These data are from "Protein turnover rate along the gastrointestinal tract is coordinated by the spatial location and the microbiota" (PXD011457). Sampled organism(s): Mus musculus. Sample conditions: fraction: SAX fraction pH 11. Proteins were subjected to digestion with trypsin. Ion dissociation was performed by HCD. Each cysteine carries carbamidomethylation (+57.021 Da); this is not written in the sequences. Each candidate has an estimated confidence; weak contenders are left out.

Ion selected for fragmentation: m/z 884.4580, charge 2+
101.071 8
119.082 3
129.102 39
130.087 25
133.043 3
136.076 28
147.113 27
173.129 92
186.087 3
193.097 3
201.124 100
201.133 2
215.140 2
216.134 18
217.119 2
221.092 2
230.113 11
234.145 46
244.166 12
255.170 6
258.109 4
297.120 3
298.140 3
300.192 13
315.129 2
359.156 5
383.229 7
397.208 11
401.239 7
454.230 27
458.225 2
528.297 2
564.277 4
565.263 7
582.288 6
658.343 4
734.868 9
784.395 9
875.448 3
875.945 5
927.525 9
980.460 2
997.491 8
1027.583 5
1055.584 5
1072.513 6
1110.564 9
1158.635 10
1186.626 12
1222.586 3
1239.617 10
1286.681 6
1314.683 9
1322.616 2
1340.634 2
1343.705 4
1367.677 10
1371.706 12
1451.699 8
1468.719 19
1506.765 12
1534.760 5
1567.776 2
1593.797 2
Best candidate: SLVTQELRQMQGYSK (prob. 0.99)
Elemental formula: C75H126N22O25S
Intensity explained: 93%
Cleavages seen: 13 of 14
Precursor neutral mass: 1766.901 Da
Stretches of unproven order: S1-L2
Ions assigned: 101.071 is Q immonium, 129.102 is y1-H2O, 130.087 is y1-NH3, 136.076 is Y immonium, 147.113 is y1, 173.129 is a2, 186.087 is internal-QG, 193.097 is internal-GY-CO, 201.124 is b2, 216.134 is y2-H2O, 217.119 is y2-NH3, 221.092 is internal-GY, 230.113 is internal-TQ, 234.145 is y2, 258.109 is internal-QE, 300.192 is b3, 359.156 is internal-TQE, 383.229 is b4-H2O, 397.208 is y3, 401.239 is b4, 454.230 is y4, 458.225 is internal-VTQE, 528.297 is b9²⁺, 564.277 is y5-H2O, 565.263 is y5-NH3, 582.288 is y5, 658.343 is b6, 734.868 is y12²⁺, 784.395 is y13²⁺, 875.448 is precursor-H2O²⁺, 875.945 is precursor-NH3²⁺, 927.525 is b8, 980.460 is y8-NH3, 997.491 is y8, 1027.583 is a9, 1055.584 is b9, 1110.564 is y9, 1158.635 is a10, 1186.626 is b10, 1222.586 is y10-NH3, 1239.617 is y10, 1286.681 is a11, 1314.683 is b11, 1343.705 is a12, 1367.677 is y11, 1371.706 is b12, 1451.699 is y12-NH3, 1468.719 is y12, 1506.765 is a13, 1534.760 is b13